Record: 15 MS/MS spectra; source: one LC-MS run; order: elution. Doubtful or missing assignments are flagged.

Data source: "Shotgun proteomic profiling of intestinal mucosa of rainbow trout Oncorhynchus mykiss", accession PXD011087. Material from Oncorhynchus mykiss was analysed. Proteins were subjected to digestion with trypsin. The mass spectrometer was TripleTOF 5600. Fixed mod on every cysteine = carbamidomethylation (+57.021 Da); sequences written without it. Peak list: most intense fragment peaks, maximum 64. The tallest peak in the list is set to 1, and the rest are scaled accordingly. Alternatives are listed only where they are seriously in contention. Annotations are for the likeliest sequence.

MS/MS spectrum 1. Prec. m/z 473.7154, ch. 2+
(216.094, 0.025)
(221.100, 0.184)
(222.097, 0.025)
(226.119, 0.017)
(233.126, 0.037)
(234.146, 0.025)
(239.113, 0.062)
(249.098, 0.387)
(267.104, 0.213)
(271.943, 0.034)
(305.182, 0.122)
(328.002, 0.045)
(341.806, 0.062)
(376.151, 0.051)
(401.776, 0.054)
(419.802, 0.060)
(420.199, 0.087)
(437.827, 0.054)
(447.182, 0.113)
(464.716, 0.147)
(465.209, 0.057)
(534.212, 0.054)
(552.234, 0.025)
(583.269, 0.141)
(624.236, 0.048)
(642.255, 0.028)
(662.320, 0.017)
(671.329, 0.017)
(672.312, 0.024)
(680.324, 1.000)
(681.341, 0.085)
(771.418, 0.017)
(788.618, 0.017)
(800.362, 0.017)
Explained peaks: 234.146 -> y2, 239.113 -> a2, 249.098 -> b2-H2O, 267.104 -> b2, 305.182 -> y3, 376.151 -> internal PYD, 464.716 -> parent-H2O(2+), 465.209 -> parent-NH3(2+), 583.269 -> y5, 624.236 -> b5-H2O, 642.255 -> b5, 662.320 -> y6-H2O, 680.324 -> y6, 800.362 -> y7-NH3
Call: EHPYDASK (95%)
Modifications: none
Formula: C41H59N11O15
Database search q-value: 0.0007

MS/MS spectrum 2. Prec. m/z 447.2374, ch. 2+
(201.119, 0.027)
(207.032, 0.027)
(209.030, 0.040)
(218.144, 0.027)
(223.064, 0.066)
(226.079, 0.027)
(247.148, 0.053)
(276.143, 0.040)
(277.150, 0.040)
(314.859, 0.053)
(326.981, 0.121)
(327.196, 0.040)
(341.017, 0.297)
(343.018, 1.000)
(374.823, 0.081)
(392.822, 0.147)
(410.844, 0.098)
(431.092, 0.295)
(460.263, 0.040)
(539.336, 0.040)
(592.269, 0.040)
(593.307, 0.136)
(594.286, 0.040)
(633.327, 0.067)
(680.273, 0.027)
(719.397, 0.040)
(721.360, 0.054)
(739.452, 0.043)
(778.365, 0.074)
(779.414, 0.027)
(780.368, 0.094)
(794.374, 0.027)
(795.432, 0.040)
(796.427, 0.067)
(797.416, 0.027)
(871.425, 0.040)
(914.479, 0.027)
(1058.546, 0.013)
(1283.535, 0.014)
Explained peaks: nothing assigned
Call: unassigned

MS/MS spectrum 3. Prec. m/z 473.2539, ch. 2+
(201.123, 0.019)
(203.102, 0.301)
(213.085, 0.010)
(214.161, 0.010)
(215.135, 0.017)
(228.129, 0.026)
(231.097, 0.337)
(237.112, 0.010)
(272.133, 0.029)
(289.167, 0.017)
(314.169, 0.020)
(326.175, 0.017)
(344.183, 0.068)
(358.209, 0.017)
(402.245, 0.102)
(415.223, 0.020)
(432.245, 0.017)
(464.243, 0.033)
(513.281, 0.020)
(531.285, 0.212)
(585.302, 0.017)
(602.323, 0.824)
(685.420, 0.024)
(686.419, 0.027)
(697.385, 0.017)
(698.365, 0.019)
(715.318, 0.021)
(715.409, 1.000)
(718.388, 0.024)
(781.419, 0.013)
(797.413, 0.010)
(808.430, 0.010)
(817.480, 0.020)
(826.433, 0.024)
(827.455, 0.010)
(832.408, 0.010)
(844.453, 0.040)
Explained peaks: 203.102 -> a2, 213.085 -> b2-H2O, 231.097 -> b2, 272.133 -> y2-NH3, 289.167 -> y2, 314.169 -> internal EIA, 326.175 -> b3-H2O, 344.183 -> b3, 358.209 -> y6(2+), 402.245 -> y3, 415.223 -> b4, 464.243 -> parent-H2O(2+), 513.281 -> y4-H2O, 531.285 -> y4, 585.302 -> y5-NH3, 602.323 -> y5, 715.409 -> y6, 826.433 -> y7-H2O, 844.453 -> y7
Call: TEIAELNR (99%)
Modifications: none
Formula: C39H68N12O15
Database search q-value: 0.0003

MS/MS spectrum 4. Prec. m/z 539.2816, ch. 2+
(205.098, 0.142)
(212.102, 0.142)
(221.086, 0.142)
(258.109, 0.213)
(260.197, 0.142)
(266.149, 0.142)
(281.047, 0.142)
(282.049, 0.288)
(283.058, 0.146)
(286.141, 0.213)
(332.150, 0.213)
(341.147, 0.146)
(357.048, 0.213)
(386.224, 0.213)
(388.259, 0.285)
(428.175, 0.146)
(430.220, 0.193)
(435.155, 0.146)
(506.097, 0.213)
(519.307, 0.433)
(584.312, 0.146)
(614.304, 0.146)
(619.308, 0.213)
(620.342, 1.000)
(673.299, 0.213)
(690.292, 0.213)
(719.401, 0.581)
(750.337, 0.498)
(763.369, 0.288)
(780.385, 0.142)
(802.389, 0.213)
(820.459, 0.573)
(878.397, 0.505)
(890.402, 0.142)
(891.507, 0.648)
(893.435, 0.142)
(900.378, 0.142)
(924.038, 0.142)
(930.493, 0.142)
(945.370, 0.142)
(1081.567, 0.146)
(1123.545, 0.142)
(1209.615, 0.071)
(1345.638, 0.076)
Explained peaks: 258.109 -> b3, 260.197 -> y2, 341.147 -> b4-H2O, 388.259 -> y4, 620.342 -> y6, 719.401 -> y7, 820.459 -> y8, 891.507 -> y9
Call: GEATVTMGALK (95%)
Modifications: none
Formula: C45H80N12O16S
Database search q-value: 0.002

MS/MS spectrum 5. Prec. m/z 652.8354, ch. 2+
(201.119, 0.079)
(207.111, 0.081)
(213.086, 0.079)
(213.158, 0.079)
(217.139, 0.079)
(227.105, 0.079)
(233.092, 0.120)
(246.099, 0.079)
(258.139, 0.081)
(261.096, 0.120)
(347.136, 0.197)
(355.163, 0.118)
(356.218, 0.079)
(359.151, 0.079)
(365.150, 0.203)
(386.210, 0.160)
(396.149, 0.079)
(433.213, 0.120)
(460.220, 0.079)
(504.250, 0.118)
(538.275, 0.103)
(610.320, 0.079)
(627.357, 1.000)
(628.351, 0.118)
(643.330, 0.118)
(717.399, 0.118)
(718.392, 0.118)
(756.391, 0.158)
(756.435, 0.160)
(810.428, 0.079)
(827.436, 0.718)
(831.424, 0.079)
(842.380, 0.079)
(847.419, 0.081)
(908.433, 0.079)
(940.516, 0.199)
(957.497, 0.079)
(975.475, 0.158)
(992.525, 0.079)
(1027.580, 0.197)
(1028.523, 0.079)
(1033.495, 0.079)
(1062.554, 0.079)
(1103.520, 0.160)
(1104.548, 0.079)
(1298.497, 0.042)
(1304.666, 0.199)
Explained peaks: 347.136 -> b3-H2O, 365.150 -> b3, 460.220 -> b4-H2O, 610.320 -> y5-NH3, 627.357 -> y5, 756.391 -> y6, 827.436 -> y7, 940.516 -> y8, 1304.666 -> parent
Call: YNSLAEPLQNR (90%)
Modifications: none
Formula: C56H89N17O19
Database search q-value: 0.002

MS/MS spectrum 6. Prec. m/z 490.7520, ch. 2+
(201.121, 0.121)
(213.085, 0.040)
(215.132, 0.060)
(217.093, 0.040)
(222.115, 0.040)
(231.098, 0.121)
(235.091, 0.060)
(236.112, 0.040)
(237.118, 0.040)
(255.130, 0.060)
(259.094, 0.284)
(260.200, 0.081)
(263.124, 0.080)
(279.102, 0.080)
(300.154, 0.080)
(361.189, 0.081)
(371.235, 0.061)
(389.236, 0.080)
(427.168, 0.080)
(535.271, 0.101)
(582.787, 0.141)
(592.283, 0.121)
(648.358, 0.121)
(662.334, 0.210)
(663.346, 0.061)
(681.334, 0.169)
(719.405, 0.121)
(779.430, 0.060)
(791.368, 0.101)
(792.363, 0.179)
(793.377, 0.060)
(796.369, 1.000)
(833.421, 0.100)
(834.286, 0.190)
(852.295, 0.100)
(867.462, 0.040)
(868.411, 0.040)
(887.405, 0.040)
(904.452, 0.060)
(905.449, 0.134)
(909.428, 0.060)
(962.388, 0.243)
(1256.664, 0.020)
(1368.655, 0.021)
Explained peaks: 260.200 -> y2, 300.154 -> b3, 389.236 -> y3, 681.334 -> y5, 796.369 -> y6
Call: ALDYEELK (90%)
Modifications: none
Formula: C44H69N9O16
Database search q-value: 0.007

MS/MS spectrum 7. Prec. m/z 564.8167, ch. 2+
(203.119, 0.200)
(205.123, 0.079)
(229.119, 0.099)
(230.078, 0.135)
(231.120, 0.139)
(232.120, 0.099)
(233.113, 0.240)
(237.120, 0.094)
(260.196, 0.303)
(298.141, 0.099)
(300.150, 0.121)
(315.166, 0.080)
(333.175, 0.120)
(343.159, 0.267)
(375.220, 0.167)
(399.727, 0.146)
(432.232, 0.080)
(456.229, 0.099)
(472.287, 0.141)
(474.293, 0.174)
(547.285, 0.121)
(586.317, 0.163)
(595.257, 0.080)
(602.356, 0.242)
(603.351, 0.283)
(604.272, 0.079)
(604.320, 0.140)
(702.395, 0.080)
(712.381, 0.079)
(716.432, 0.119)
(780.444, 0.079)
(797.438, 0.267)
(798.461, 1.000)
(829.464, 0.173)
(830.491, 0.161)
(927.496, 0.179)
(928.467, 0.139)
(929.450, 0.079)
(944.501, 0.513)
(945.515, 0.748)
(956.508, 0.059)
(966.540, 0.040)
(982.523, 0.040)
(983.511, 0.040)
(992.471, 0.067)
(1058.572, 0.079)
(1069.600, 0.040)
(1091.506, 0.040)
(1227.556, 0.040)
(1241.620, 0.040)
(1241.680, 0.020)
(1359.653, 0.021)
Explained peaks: 260.196 -> y2, 300.150 -> b3, 343.159 -> internal LDN, 375.220 -> y3, 474.293 -> y4, 602.356 -> y5, 829.464 -> y7, 927.496 -> y8-NH3, 944.501 -> y8, 982.523 -> b9
Call: ALDNLQVDLK (99%)
Modifications: none
Formula: C49H85N13O17
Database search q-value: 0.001
Source protein: Tetraspanin (CD63, Q64HX8)
Organism: Oncorhynchus mykiss

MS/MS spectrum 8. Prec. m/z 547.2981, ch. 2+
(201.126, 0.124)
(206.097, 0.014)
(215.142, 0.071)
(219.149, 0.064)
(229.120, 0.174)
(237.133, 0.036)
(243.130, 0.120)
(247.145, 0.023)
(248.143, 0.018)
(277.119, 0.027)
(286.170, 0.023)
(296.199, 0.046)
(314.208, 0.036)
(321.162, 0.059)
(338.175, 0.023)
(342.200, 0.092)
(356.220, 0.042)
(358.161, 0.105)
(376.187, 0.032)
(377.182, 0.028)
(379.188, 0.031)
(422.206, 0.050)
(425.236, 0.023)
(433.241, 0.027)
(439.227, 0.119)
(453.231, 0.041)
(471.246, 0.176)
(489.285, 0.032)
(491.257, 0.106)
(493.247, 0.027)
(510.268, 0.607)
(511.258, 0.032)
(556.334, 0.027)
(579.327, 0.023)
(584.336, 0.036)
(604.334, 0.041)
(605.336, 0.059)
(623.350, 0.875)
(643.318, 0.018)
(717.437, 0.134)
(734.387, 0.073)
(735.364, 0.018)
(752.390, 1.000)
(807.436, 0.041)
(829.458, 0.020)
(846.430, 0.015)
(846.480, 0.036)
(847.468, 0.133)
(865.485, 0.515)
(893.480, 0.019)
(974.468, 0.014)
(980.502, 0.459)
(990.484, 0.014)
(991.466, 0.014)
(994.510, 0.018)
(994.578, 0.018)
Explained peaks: 201.126 -> a2, 229.120 -> b2, 356.220 -> internal EIL, 358.161 -> b3, 433.241 -> y7(2+), 453.231 -> b4-H2O, 471.246 -> b4, 493.247 -> y4-NH3, 510.268 -> y4, 556.334 -> a5, 584.336 -> b5, 605.336 -> y5-H2O, 623.350 -> y5, 847.468 -> y7-H2O, 865.485 -> y7, 980.502 -> y8
Call: LDEILTSFR (30%); alternatively LDEITLSFR (5%)
The peaks leave doubt about the order of one residue pair.

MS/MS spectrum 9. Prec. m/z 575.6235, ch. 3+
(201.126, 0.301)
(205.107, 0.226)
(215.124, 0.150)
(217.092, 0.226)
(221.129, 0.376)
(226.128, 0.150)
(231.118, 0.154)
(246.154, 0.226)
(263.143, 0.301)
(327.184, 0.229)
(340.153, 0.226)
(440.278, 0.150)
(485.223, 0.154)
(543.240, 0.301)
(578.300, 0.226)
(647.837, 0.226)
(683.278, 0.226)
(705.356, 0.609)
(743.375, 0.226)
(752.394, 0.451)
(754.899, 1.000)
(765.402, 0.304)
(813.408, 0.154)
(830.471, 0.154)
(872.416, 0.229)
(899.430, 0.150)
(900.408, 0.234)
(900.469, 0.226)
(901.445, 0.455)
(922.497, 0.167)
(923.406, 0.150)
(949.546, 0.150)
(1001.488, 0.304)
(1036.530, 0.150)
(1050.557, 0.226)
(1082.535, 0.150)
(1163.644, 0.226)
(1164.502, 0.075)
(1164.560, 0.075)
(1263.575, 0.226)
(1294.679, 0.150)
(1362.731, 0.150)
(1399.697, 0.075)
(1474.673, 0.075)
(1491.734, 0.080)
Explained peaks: 647.837 -> y10(2+), 705.356 -> y11(2+), 754.899 -> y12(2+), 1050.557 -> y8, 1163.644 -> y9, 1294.679 -> y10, 1491.734 -> y12-NH3
Call: SEVDMLDIRQEYVK (90%)
Modifications: none
Formula: C74H121N19O26S
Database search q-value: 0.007

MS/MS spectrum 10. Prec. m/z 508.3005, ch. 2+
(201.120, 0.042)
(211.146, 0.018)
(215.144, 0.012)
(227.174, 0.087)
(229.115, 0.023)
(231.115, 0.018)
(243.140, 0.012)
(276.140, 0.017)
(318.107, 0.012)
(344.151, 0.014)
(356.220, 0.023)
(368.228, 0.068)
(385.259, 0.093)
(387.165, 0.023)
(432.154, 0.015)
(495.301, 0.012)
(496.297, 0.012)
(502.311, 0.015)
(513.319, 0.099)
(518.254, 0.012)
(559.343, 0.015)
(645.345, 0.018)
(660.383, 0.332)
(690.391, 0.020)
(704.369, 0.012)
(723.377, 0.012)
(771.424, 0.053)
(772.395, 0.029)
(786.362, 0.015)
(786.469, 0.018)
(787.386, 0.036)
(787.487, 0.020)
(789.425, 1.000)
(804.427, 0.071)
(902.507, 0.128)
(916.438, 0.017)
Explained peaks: 211.146 -> internal PL, 227.174 -> b2, 356.220 -> b3, 368.228 -> y3-NH3, 385.259 -> y3, 495.301 -> y4-H2O, 496.297 -> y4-NH3, 513.319 -> y4, 660.383 -> y5, 771.424 -> y6-H2O, 772.395 -> y6-NH3, 789.425 -> y6, 902.507 -> y7
Call: LIEFQPLR (99%)
Modifications: none
Formula: C48H78N12O12
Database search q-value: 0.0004

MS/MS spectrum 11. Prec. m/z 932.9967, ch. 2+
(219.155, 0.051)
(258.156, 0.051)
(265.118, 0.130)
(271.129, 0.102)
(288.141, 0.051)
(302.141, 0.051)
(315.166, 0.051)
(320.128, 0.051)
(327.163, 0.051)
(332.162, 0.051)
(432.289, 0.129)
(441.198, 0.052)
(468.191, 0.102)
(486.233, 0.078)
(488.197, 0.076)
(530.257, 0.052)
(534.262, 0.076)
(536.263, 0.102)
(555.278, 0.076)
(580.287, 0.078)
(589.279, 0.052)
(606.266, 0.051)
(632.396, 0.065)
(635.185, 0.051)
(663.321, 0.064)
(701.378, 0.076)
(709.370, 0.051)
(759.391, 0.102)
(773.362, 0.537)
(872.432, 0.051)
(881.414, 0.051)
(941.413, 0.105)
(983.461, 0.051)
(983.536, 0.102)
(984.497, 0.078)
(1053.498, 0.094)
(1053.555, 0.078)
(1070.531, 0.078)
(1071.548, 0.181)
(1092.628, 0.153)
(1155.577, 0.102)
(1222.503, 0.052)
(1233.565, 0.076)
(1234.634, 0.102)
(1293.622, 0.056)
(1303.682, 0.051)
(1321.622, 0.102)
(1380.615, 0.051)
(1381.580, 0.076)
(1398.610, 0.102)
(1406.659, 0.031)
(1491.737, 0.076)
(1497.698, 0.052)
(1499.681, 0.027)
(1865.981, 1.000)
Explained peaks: 432.289 -> y4, 632.396 -> y6, 773.362 -> b7, 1053.498 -> b10-NH3, 1070.531 -> b10, 1092.628 -> y10
Call: MRPTATDPLSYSITIAK (90%)
Modifications: none
Formula: C82H137N21O26S
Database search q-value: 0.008
Source protein: Profilin (PROF1, C1BHQ1)
Organism: Oncorhynchus mykiss

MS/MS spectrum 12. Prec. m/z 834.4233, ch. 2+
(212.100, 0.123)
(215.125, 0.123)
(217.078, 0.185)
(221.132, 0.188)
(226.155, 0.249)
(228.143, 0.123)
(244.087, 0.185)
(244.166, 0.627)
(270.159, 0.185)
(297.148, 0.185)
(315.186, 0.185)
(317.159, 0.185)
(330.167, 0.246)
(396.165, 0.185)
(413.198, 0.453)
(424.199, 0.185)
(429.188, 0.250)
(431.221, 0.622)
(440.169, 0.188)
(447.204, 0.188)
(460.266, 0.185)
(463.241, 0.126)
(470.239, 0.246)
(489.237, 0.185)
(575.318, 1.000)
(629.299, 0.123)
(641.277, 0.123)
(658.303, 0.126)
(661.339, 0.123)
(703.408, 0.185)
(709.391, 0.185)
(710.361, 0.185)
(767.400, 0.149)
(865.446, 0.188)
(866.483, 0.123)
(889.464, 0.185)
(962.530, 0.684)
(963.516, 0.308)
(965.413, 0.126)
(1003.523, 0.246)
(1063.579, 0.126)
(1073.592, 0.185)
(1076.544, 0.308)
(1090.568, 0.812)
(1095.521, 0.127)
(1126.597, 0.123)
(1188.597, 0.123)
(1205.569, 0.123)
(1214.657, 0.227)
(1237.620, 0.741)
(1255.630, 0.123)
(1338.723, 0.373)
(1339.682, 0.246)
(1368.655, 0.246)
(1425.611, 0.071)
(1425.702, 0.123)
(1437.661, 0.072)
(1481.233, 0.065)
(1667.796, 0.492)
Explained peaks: 217.078 -> b2, 226.155 -> y2-H2O, 244.166 -> y2, 330.167 -> b3, 413.198 -> b4-H2O, 431.221 -> b4, 575.318 -> y5, 661.339 -> y11-NH3(2+), 703.408 -> y6, 1003.523 -> y8, 1090.568 -> y9, 1237.620 -> y10
Call: TDITFSNWKPSFPK (99%)
Modifications: none
Formula: C79H114N18O22
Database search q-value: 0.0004
Source protein: C-type lectin domain-containing protein (GSONMT00026720001, A0A060YF93)
Organism: Oncorhynchus mykiss

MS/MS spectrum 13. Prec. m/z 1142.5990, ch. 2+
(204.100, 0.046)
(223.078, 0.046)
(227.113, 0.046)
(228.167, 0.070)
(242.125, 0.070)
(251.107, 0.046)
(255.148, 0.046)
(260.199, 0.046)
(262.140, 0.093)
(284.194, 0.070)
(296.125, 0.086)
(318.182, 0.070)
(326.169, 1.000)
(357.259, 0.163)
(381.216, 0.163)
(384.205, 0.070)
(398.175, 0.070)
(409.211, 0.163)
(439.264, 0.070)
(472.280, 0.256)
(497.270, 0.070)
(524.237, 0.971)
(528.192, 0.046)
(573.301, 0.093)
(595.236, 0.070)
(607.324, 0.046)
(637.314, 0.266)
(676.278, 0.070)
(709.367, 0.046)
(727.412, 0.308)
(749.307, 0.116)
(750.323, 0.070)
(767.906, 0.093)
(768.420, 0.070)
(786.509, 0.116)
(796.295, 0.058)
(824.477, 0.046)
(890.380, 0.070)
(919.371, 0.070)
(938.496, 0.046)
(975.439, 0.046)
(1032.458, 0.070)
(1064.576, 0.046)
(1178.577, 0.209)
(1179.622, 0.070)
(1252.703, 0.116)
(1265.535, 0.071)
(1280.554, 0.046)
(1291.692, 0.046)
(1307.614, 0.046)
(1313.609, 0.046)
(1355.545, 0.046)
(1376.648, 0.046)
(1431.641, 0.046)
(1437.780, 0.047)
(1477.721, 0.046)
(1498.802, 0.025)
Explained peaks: 260.199 -> y2, 296.125 -> b3, 381.216 -> a4, 409.211 -> b4, 524.237 -> b5, 637.314 -> b6, 767.906 -> y14(2+), 786.509 -> y7, 938.496 -> y17(2+), 1252.703 -> y11, 1437.780 -> y13
Call: (-17.03)-QSPIDIIPGQTSYDSTLKPLK (90%)
Modifications: cyclisation to pyroglutamate on the N-terminus
Formula: C103H166N24O34
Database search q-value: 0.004

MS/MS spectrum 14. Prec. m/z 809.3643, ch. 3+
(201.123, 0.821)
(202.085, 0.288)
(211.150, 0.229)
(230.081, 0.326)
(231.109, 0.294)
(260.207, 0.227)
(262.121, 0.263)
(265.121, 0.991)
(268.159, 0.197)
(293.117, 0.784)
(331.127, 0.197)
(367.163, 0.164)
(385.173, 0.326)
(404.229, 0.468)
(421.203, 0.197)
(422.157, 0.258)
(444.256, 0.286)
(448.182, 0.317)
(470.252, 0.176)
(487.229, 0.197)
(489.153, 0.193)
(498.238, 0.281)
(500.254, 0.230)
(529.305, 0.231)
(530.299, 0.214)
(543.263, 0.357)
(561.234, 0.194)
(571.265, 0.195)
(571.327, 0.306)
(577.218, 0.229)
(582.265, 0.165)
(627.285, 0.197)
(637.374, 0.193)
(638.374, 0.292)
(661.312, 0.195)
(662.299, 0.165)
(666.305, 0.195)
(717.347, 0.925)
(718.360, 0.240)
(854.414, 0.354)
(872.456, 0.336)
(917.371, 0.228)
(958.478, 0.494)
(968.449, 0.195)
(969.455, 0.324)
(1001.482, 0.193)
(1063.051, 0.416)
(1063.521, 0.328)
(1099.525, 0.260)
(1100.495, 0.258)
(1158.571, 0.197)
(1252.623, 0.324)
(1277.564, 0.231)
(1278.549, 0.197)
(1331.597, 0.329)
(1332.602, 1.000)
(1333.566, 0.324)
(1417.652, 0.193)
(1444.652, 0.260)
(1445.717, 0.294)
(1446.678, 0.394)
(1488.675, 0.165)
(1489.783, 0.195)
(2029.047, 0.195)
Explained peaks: 265.121 -> a2, 293.117 -> b2, 385.173 -> internal PTDA, 404.229 -> y3, 422.157 -> b3, 448.182 -> internal FDNA, 666.305 -> y11(2+), 717.347 -> y6, 854.414 -> y7, 968.449 -> y8, 1331.597 -> y11, 1444.652 -> y12
Call: YEEFDNAIITMMNHPTDAWK (90%)
Modifications: none
Formula: C108H156N26O34S2
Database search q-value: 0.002

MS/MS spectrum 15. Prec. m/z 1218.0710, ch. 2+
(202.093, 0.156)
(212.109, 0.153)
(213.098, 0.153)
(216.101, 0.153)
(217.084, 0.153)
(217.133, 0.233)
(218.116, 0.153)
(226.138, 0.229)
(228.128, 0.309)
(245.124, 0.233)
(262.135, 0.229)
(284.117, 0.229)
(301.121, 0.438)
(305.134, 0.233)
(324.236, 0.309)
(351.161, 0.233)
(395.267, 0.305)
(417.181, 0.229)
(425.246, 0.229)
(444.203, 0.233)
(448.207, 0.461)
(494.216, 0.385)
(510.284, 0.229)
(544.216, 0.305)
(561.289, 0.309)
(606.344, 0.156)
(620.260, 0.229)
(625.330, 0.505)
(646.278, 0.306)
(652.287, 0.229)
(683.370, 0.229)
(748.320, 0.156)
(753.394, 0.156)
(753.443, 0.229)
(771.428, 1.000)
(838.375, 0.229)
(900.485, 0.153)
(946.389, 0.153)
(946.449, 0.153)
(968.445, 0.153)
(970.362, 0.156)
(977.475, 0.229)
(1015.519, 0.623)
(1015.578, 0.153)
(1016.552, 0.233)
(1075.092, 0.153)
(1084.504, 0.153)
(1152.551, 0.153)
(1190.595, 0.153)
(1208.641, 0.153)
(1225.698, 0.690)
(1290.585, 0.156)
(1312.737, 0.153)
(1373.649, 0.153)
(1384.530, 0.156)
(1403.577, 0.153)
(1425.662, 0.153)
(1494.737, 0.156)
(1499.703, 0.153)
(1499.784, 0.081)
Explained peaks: 395.267 -> internal PIIA, 417.181 -> b4, 448.207 -> y4, 561.289 -> y5, 771.428 -> y7, 900.485 -> y8-H2O, 1225.698 -> y11, 1312.737 -> y12, 1403.577 -> b14-NH3
Call: DVMAFNSDGADSPLPFPIIADDK (90%)
Modifications: none
Formula: C108H163N25O37S
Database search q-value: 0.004